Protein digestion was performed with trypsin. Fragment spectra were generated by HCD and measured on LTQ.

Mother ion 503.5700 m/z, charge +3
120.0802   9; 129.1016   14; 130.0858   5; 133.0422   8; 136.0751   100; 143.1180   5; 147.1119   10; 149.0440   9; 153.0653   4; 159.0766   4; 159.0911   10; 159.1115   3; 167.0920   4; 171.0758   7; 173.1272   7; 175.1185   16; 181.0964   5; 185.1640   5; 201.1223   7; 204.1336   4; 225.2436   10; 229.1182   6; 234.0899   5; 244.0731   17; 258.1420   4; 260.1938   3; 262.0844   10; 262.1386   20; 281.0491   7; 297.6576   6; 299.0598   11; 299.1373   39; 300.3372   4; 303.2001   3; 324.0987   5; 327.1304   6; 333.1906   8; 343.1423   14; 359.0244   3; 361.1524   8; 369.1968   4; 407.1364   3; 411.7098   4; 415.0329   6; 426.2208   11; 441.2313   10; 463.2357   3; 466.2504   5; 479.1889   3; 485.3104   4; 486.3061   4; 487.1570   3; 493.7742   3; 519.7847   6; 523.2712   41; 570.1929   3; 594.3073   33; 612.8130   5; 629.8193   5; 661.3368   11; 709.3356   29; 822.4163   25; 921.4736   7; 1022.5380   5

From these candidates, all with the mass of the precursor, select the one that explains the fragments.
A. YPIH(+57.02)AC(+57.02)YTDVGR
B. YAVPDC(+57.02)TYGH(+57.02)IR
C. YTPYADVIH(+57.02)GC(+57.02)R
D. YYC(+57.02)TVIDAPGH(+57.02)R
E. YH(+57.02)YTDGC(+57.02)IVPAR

YYC(+57.02)TVIDAPGH(+57.02)R, choice D. b and y ions that find a matching peak: 1 for A, 1 for B, 1 for C, 14 for D and 1 for E.

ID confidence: 0.90
Labelled peaks:
- 133.0422: Imm-C(cam)
- 136.0751: Imm-Y
- 173.1272: int. TV-28
- 175.1185: y(1)
- 201.1223: int. TV
- 229.1182: int. ID
- 234.0899: int. C(+57.02)T-28
- 244.0731: int. C(+57.02)T-18
- 262.0844: int. C(+57.02)T
- 262.1386: y(4)^2
- 297.6576: y(5)^2
- 299.1373: a(2)
- 324.0987: int. YC(+57.02)
- 327.1304: b(2)
- 343.1423: int. C(+57.02)TV-18
- 361.1524: int. C(+57.02)TV
- 369.1968: y(2)
- 411.7098: y(7)^2
- 426.2208: y(3)
- 487.1570: b(3)
- 523.2712: y(4)
- 570.1929: b(4)-18
- 594.3073: y(5)
- 709.3356: y(6)
- 822.4163: y(7)
- 921.4736: y(8)
- 1022.5380: y(9)